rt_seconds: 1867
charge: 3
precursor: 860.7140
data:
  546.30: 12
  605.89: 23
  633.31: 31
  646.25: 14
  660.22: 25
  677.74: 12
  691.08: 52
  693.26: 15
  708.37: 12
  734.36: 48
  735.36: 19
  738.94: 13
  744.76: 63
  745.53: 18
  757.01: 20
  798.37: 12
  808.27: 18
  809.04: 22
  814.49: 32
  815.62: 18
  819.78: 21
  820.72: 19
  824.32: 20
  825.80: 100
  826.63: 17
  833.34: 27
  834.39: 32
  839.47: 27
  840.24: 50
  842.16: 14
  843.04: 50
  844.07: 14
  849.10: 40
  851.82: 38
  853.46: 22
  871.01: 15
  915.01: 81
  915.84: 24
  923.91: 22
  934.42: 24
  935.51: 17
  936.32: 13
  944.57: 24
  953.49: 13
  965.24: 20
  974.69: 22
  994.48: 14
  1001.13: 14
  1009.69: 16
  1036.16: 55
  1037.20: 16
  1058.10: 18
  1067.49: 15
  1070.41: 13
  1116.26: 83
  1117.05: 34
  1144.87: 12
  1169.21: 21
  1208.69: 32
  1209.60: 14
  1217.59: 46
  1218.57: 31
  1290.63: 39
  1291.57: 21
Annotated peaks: y5 (546.30), y6 (633.31), y12++ or b12++ (677.74), b6 (693.26), y7 (734.36), y7 13C (735.36), y14++ (757.01), y15++ (814.49), b14++ (824.32), y8 (833.34), b7 (840.24), y16++ (871.01), b16-H2O++ (915.01), b16++ (923.91), y9 (934.42), y9 13C (935.51), y17++ (944.57), y19++ (1067.49), b22-H2O++ (1208.69), b22++ (1217.59)
Match: GNC[+57.0215]DFVM[+15.9949]LDTGQYETVTSNDAVK
Confidence in the match: firm, 99%
Formula: C107H166N28O42S2 | Monoisotopic mass: 2579.1156 Da | Explained intensity: 32% | Backbone bonds with an ion: 11 of 22

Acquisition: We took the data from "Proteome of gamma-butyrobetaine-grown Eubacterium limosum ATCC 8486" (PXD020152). The biological material was derived from Eubacterium limosum. Cells lysed (RIPA, urea/thiourea), TCA precipitated, reduced, alkylated, trypsin digested; online 2D LC (high-pH C18 in 8 fractions, then low-pH C18) on Orbitrap Fusion, data-dependent MS/MS. Conditions of this sample: strain: ATCC 8486; genome: CP019962.1; material: cells; treatment: gamma-butyrobetaine as growth substrate; dose: 50 mM; medium: defined anaerobic low salt medium. Digestion protease: trypsin. Data acquired on Orbitrap Fusion. Fragments were measured at unit resolution, so match them within 0.5 m/z.